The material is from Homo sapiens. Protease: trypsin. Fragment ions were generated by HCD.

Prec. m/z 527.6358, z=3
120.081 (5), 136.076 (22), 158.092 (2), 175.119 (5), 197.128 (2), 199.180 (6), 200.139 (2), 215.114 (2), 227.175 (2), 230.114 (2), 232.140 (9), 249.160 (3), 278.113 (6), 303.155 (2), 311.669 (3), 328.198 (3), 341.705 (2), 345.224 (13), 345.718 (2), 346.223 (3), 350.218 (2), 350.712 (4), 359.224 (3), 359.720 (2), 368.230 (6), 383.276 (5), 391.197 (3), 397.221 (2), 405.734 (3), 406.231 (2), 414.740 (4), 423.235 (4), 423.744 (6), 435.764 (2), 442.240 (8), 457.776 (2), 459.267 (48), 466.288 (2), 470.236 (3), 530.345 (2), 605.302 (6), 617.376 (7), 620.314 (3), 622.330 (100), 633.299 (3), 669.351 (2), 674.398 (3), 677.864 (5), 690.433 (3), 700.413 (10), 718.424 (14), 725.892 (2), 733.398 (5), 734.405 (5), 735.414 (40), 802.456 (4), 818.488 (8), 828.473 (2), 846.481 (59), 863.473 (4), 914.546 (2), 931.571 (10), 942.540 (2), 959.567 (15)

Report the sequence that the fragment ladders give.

Precursor at m/z 527.6358 and 3+, hence neutral mass 1579.886 Da.

y ladder (C-terminus first), start = water + proton (19.018):
y1 175.119: +156.101 = R
y2 232.140: +57.021 = G
y3 345.224: +113.084 = L/I
y4 459.267: +114.043 = N
y5 622.330: +163.063 = Y
y6 735.414: +113.084 = L/I
y7 863.473: +128.059 = Q
From the last y ion to the whole peptide (MH+): 717.42 = a gap (residues unknown)

b ladder (N-terminus first), start = proton (1.007):
b2 227.175: +226.168 = a gap consistent with L/I + L/I
b3 383.276: +156.101 = R
b4 530.345: +147.069 = F
b5 617.376: +87.031 = S
b6 718.424: +101.048 = T
b7 846.481: +128.057 = Q
b8 959.567: +113.086 = L/I

Together the steps give [226.168]RFSTQLYNLGR, with each open stretch written as its mass. L stands for leucine or isoleucine, which have the same mass.

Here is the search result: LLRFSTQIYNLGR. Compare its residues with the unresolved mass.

LL weighs 226.168, for the gap of 226.168.
Peptide mass: 1579.883 Da (calculated).

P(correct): 99%
Annotated peaks:
  622.33 y5
  846.48 b7
  459.27 y4
  735.41 y6
  136.08 Imm-Y
  959.57 b8
  718.42 b6
  345.22 y3
  700.41 b6-H2O
  931.57 a8
  232.14 y2
  442.24 y4-NH3
  818.49 a7
  617.38 b5
  423.74 b7++
  278.11 internal-YN
  199.18 a2
  605.30 y5-NH3
  677.86 y11++
  734.41 y12++
  175.12 y1
  120.08 Imm-F
  383.28 b3
  863.47 y7
  414.74 b7-H2O++
  350.71 b6-H2O++
  311.67 y5++
  690.43 a6
  328.20 y3-NH3
  391.20 internal-IYN
  942.54 b8-NH3
  828.47 b7-H2O
  303.16 y5-NH3++
  530.35 b4
  158.09 y1-NH3
  669.35 y11-NH3++
  215.11 y2-NH3
  227.18 b2
  230.11 internal-TQ
  725.89 y12-NH3++